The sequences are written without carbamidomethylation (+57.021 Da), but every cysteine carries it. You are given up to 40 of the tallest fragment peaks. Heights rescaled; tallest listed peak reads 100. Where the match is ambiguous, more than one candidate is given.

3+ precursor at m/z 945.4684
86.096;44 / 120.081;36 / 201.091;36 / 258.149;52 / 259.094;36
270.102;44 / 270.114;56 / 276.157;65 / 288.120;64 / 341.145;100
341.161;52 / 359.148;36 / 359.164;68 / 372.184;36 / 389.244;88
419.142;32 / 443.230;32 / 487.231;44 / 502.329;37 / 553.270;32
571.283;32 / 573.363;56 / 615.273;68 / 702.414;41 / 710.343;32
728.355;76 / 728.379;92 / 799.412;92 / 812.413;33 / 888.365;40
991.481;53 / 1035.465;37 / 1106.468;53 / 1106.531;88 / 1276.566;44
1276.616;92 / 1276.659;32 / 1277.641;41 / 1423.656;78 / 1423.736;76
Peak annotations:
* 276.16 = y2 +EK
* 389.24 = y3 +I
* 502.33 = y4 +L
* 573.36 = y5 +A
* 702.41 = y6 +E
* 991.48 = y8 +CE
* 1106.53 = y9 +D
* 1276.62 = y11 +GL
* 1423.66 = y12 +F
* 201.09 = b2 +(+42.01)-SA
* 288.12 = b3 +S
* 359.16 = b4 +A
* 615.27 = b6 +QQ
* 728.36 = b7 +L
* 799.41 = b8 +A
* 258.15 = y2-H2O
* 487.23 = y8-H2O²⁺
* 270.11 = b3-H2O
* 341.15 = b4-H2O
* 710.34 = b7-H2O
* 259.09 = int(EE)
* 86.10 = imm(L/I)
* 120.08 = imm(F)
Peptide: (+42.01)-SASAQQLAEELQIFGLDCEEALIEK, almost certain, 99%
Mods: acetylation on the N-terminus; Chemical formula: C122H196N30O45S; Theoretical neutral mass: 2833.3692 Da; Error: +5.0 ppm; Intensity explained: 65%; Cleavages seen: 15 of 24; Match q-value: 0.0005; Organism: Homo sapiens; Neutral mass: 2833.383 Da

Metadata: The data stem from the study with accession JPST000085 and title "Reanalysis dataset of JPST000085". Sample origin: Homo sapiens. Sample conditions: strain: 585A1 induced pluripotent stem cell line; material: cells. Proteolysis: trypsin. Recorded on TripleTOF 5600.